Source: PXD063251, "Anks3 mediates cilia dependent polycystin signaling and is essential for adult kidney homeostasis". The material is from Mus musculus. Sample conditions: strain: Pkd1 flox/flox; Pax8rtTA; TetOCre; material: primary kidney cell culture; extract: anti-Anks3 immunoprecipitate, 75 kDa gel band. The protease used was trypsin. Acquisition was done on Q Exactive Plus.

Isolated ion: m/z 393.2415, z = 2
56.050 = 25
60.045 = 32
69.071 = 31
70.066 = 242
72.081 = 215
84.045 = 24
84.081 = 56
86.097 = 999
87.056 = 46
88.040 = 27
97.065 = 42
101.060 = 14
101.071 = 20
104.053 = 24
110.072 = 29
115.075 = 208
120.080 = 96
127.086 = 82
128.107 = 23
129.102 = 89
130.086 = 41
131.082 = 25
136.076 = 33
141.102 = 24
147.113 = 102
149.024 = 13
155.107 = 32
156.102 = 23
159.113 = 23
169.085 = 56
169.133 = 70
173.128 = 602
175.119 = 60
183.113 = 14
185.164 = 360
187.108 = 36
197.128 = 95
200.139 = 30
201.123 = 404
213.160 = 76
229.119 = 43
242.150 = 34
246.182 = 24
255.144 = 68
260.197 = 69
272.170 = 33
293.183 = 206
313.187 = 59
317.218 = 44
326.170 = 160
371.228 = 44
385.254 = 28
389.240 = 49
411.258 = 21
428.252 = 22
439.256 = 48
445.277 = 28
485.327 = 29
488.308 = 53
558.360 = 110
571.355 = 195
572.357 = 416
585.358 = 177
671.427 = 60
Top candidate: SLPVELK
ID confidence: very strong
PTMs: none
Mass error: -1.3 ppm
Intensity explained: 59%
Backbone bonds with an ion: 5 of 6
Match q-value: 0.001
Observed mass: 784.468 Da
Residues the ladder does not order: S1-L2
Explained peaks: 60.045 -> a_1, 70.066 -> P immonium, 72.081 -> V immonium, 84.045 -> E-H2O immonium, 84.081 -> K-NH3 immonium, 86.097 -> L/I immonium, 129.102 -> y_1-H2O, 130.086 -> y_1-NH3, 147.113 -> y_1, 169.133 -> internal-PV-CO, 173.128 -> a_2, 183.113 -> b_2-H2O, 197.128 -> internal-PV, 201.123 -> b_2, 229.119 -> internal-VE, 260.197 -> y_2, 293.183 -> y_5^2, 326.170 -> internal-PVE, 371.228 -> y_3-H2O, 389.240 -> y_3, 439.256 -> internal-LPVE, 488.308 -> y_4, 585.358 -> y_5